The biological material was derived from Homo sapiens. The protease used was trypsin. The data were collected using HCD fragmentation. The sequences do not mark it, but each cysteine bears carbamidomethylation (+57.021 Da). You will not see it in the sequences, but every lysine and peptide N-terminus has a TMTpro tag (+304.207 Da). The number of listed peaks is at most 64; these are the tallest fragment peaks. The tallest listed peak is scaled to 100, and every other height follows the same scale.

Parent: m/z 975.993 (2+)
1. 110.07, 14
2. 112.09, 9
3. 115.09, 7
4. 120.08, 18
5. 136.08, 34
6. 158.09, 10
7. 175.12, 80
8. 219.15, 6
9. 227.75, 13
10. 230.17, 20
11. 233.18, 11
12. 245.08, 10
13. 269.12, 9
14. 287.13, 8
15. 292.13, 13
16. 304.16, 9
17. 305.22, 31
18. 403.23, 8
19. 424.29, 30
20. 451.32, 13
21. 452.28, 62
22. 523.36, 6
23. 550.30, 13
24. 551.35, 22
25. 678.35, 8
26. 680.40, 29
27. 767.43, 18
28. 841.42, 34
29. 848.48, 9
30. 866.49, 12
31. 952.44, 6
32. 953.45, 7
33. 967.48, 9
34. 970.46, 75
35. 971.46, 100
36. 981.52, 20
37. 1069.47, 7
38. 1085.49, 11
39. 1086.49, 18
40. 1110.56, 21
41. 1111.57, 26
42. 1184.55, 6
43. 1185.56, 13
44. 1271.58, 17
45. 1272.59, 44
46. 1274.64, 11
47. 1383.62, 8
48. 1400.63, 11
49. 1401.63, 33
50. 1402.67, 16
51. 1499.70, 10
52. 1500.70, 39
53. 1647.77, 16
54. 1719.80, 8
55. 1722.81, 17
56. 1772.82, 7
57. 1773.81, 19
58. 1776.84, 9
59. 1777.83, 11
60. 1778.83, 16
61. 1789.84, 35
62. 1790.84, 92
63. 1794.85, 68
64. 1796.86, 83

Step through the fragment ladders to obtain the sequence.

Precursor neutral mass is 1949.971 Da (m/z 975.993, charge state 2+).

We read the y series from the C-terminus, starting from water plus a proton (19.018):
y1 175.12: +156.10 = R
y2 304.16: +129.04 = E
y3 403.23: +99.07 = V
y4 550.30: +147.07 = F
y5 678.35: +128.05 = Q
y6 841.42: +163.07 = Y
y7 970.46: +129.04 = E
y8 1085.49: +115.03 = D
y9 1184.55: +99.06 = V
y10 1271.58: +87.03 = S
y11 1400.63: +129.05 = E
y12 1499.70: +99.07 = V
From: last y ion; to: whole peptide (MH+); difference: 451.28 = F with the terminal +304.21

From a start of one proton (1.007), the b ions read from the N-terminal end:
b1 452.28: +451.27 = F with the terminal +304.21
b2 551.35: +99.07 = V
b3 680.40: +129.05 = E
b4 767.43: +87.03 = S
b5 866.49: +99.06 = V
b6 981.52: +115.03 = D
b7 1110.56: +129.04 = E

matched_peptide = FVESVDEYQFVER; calculated_mass = 1949.970 Da.

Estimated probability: 99%
Matched peaks: imm(R-NH3) (112.09), imm(F) (120.08), imm(Y) (136.08), y1-NH3 (158.09), y1 (175.12), DE internal (245.08), y2-NH3 (287.13), YQ internal (292.13), y2 (304.16), cleaved tag (305.22), y3 (403.23), a1 (424.29), b1 (452.28), a2 (523.36), y4 (550.30), b2 (551.35), y5 (678.35), b3 (680.40), b4 (767.43), y6 (841.42), b5-H2O (848.48), b5 (866.49), y7-H2O (952.44), y7-H2O M+1 (953.45), precursor-NH3++ (967.48), y7 (970.46), b6 (981.52), y8 (1085.49), b7 (1110.56), b7 M+1 (1111.57), y9 (1184.55), y10 (1271.58), y11-NH3 (1383.62), y11 (1400.63), y12 (1499.70), b12 (1776.84), b12 M+1 (1777.83), b12 M+2 (1778.83)